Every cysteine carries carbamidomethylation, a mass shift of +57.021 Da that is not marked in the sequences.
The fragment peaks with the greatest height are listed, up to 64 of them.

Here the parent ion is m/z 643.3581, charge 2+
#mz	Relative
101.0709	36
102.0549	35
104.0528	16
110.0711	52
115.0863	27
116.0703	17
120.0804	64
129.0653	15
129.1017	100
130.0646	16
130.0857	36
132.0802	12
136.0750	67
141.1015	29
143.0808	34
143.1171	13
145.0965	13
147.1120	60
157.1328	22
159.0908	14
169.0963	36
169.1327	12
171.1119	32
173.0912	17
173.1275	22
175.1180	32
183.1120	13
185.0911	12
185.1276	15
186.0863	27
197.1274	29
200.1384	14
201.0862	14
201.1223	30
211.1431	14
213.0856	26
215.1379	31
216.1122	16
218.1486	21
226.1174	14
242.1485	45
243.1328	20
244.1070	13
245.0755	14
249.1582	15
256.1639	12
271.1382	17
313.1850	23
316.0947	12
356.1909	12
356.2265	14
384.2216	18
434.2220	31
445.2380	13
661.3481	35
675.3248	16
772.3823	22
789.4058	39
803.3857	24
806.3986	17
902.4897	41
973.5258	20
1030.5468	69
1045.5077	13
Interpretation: AALGALQNLSEAK
How sure: 0.99
Modifications: none | Formula: C55H96N16O19 | Precursor mass error: -1.6 ppm | Explained intensity: 47% | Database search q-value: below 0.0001 | Protein match: HEAT repeat-containing protein 1 (HEATR1, A0A671WLT9) | Species: Sparus aurata | Neutral mass: 1284.702 Da | Order taken from the database: N8-L9, S10-E11
Identified fragments: [(129.1017, "y1-H2O"), (1030.5468, "y10"), (147.1120, "y1"), (242.1485, "int ALG"), (902.4897, "y8"), (789.4058, "y7"), (101.0709, "imm. Q"), (130.0857, "y1-NH3"), (102.0549, "imm. E"), (661.3481, "y6"), (143.0808, "b2"), (434.2220, "y4"), (201.1223, "y2-NH3"), (115.0863, "a2"), (313.1850, "b4"), (772.3823, "y7-NH3"), (218.1486, "y2"), (973.5258, "y9"), (384.2216, "b5"), (356.2265, "a5"), (200.1384, "y2-H2O"), (356.1909, "int LQN"), (256.1639, "b3")]

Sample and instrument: The specimen is from Sparus aurata. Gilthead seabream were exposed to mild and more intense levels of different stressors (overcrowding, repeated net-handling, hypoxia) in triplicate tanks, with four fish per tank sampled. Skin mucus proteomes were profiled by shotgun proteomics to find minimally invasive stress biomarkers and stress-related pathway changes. The sample: material: skin mucus; treatment: hypoxia. Digestion was done with trypsin. Acquisition was done on Q Exactive.